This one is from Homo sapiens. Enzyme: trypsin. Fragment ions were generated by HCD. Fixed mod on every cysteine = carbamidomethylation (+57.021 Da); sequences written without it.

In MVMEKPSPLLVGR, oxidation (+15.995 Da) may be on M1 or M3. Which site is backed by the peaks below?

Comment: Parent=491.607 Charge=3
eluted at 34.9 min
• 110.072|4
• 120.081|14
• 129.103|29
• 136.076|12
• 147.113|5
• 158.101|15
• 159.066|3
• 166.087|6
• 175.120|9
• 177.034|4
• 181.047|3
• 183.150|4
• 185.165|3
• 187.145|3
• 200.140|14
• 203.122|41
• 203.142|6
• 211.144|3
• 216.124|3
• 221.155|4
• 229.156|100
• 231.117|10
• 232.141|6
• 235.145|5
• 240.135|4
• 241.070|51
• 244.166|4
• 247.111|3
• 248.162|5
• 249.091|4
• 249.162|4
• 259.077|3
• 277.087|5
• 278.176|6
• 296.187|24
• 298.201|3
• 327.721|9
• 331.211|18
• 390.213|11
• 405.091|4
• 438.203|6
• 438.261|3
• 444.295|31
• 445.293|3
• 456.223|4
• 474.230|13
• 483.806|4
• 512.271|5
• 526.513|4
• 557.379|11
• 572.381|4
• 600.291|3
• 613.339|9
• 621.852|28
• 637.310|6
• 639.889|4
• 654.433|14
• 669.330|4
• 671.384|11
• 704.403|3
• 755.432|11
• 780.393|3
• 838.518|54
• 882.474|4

Position of the modification: M3. Written out: MVM[+15.9949]EKPSPLLVGR. The modification must be on M3, not on M1, to fit b2 at 231.117, y11^2 at 621.852 and y12^2 at 671.384.

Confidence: 99%
Explained peaks: 175.12 -> y1 | 232.14 -> y2 | 331.21 -> y3 | 444.30 -> y4 | 557.38 -> y5 | 654.43 -> y6 | 327.72 -> y6^2 | 838.52 -> y8 | 483.81 -> y9^2 | 621.85 -> y11^2 | 671.38 -> y12^2 | 231.12 -> b2 | 613.34 -> y11-17^2 | 203.12 -> a2